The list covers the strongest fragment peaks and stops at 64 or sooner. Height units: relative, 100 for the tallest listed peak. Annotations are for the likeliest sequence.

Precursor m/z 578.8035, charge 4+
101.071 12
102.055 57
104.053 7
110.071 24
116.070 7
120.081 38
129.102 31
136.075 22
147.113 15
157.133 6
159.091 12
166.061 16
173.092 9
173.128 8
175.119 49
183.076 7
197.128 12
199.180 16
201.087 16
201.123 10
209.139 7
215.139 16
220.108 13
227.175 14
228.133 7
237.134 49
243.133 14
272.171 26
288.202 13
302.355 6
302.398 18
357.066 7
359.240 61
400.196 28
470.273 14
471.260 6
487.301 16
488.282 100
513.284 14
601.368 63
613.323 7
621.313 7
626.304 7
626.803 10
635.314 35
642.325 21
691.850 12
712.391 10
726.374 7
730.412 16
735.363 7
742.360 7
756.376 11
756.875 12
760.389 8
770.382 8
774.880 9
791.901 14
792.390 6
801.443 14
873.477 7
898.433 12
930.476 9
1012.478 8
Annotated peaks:
175.12 y1
288.20 y2
359.24 y3
488.28 y4
601.37 y5
730.41 y6
801.44 y7
930.48 y8
237.13 b2
400.20 b3
513.28 b4
642.33 b5
770.38 b6
898.43 b7
1012.48 b8
635.31 b10++
691.85 b11++
756.38 b12++
791.90 b13++
470.27 y4-H2O
471.26 y4-NH3
712.39 y6-H2O
626.30 b10-H2O++
626.80 b10-NH3++
209.14 a2
173.09 int. EA-CO
183.08 int. EA-H2O
201.09 int. EA
215.14 int. LE-CO
243.13 int. LE
101.07 immonium Q
102.06 immonium E
110.07 immonium H
136.08 immonium Y
756.88 b12++ isotope
792.39 b13++ isotope
Peptide: VHYLEQQNKEIEAEIQ[Deamidated]ALR - 98%
Mods: deamidation on Q16 | Formula: C101H162N28O34 | Calculated monoisotopic mass: 2311.1808 Da | Measured neutral mass: 2311.185 Da | Residues the ladder does not order: V1-H2, K9-E10

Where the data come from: The study covers Mus musculus and Rattus norvegicus. Recorded for this sample: material: brain membrane fraction; treatment: none (input membranes); method: Q Exactive HF-X, HCD top25. The proteins underwent trypsin digestion. Ions fragmented via HCD.